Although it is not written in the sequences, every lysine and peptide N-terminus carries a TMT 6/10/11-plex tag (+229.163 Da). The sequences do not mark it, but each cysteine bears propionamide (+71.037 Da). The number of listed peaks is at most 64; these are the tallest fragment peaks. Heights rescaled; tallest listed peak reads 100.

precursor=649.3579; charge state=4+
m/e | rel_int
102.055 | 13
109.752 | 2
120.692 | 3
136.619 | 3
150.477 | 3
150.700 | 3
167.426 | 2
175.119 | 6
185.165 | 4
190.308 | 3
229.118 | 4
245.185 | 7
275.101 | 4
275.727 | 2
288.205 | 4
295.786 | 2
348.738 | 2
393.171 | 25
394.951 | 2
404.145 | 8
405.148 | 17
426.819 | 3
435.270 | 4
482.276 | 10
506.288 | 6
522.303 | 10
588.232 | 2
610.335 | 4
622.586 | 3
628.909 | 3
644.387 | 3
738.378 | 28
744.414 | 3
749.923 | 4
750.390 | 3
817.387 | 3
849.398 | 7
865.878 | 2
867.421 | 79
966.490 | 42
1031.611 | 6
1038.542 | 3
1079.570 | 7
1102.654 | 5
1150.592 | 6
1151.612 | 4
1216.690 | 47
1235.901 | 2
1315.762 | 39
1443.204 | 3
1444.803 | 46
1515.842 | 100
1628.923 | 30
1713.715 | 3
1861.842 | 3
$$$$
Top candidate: KSDLEANVEALVEESSFLR
Match probability: 0.99
Precursor error: +0.8 ppm | Explained intensity: 73% | Backbone bonds with an ion: 13 of 18 | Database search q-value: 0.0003 | Measured neutral mass: 2593.402 Da | Residues the ladder does not order: K1-E5, E14-S15
Identified fragments: imm E 102.055 | y_1 175.119 | DL internal 229.118 | y_2 288.205 | y_3 435.270 | y_4 522.303 | y_6 738.378 | y_7 867.421 | y_8 966.490 | b_5 1031.611 | y_9 1079.570 | b_6 1102.654 | b_7 1216.690 | b_8 1315.762 | b_9 1444.803 | b_10 1515.842 | b_11 1628.923

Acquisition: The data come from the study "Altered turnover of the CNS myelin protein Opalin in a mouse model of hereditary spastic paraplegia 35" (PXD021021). The sample was prepared from Mus musculus. The study asks how loss of fatty acid 2-hydroxylase (FA2H), the cause of spastic paraplegia 35, changes the protein make-up of central nervous system myelin. Brain myelin from wild-type and FA2H knockout mice aged 6, 13 and 17 months was compared by TMT-labelled quantitative proteomics. Experimental condition: material: brain myelin; mixed conditions: wild type and FA2H knockout at 6, 13 and 17 months. The proteins were cleaved with trypsin. These spectra were measured on LTQ Orbitrap Velos. Fragment peaks have been charge-reduced to 1+ wherever their charge could be determined.